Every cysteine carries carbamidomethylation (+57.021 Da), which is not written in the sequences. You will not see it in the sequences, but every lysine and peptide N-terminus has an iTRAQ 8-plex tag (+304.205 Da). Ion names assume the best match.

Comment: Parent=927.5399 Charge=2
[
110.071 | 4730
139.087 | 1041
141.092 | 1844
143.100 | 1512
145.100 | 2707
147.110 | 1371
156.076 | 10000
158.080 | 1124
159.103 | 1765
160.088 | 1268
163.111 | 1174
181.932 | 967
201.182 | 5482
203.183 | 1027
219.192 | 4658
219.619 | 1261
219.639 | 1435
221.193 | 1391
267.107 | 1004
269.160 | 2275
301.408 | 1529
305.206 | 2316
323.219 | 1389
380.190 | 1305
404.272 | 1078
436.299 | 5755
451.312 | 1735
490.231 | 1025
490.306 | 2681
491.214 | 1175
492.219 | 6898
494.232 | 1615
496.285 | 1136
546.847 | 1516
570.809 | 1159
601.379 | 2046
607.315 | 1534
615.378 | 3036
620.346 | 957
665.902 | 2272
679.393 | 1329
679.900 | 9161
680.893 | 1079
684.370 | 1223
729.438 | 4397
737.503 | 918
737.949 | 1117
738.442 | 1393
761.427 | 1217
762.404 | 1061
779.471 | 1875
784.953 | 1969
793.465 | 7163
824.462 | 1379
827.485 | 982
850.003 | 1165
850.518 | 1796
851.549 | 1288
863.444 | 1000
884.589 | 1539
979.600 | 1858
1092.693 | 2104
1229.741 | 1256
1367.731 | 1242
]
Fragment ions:
m/z 110.07: imm. H
m/z 156.08: y1
m/z 267.11: int. HE
m/z 269.16: y2
m/z 380.19: y3-NH3
m/z 494.23: int. HEVQ
m/z 496.29: y4
m/z 607.32: y5-H2O
m/z 615.38: b5(2+)
m/z 679.90: b6(2+)
m/z 729.44: b7(2+)
m/z 737.50: b1
m/z 784.95: b8-NH3(2+)
m/z 793.47: b8(2+)
m/z 850.00: b9(2+)
m/z 851.55: b2
m/z 979.60: b3
m/z 1092.69: b4
m/z 1229.74: b5
Match: KNQIHEVQIH
ID confidence: 0.99
Alternative assignments: n/a
Calculated monoisotopic mass: 1853.0733 Da
Error: -4.3 ppm
Bonds covered: 9 of 9
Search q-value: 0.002
From protein: Putative myosin heavy chain, non-muscle-like (C7M84_023302, A0A3R7MQU7)
Species: Penaeus vannamei
Measured neutral mass: 1853.065 Da
Stretches of unproven order: none

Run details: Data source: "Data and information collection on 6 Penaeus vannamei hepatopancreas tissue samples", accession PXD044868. This sample is of Penaeus vannamei origin. Recorded for this sample: material: hepatopancreas; treatment: white spot syndrome virus infection; time: 12 h post infection. The proteins underwent trypsin digestion. Run on Q Exactive HF.